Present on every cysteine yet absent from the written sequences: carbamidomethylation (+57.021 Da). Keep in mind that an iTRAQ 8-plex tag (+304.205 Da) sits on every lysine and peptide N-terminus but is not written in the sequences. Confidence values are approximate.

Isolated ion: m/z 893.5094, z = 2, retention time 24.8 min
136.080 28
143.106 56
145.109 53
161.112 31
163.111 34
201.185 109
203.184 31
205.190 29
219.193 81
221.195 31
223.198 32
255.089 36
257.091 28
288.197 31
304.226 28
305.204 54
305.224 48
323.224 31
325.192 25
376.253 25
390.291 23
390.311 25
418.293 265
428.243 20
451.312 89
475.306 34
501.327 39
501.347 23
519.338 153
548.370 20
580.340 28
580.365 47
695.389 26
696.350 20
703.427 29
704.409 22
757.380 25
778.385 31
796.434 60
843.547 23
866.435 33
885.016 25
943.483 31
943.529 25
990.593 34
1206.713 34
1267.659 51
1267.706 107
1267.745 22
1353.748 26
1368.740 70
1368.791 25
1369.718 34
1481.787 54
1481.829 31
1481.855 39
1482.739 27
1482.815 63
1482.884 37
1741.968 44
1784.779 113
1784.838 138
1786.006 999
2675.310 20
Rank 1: ITPNLFTDEK (99%)
PTMs: only the fixed ones
Bonds covered: 6 of 9
Measured neutral mass: 1785.004 Da
Interpreted peaks:
| m/z | ion |
|---|---|
| 418.293 | b(1) |
| 519.338 | b(2) |
| 1267.706 | y(8) |
| 451.312 | y(1) |
| 1368.740 | y(9) |
| 796.434 | y(4) |
| 580.365 | y(2) |
| 501.327 | b(2)-H2O |
| 990.593 | b(6) |
| 695.389 | y(3) |
| 885.016 | p-NH3(2+) |

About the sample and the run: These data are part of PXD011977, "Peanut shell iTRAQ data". Species of origin: Arachis hypogaea. Sample conditions: run type: fraction series; material: shell; extract: high-pH reversed-phase peptide fraction; itraq channels: mixed treatment conditions. Protease used: trypsin. Instrument for these spectra: TripleTOF 5600.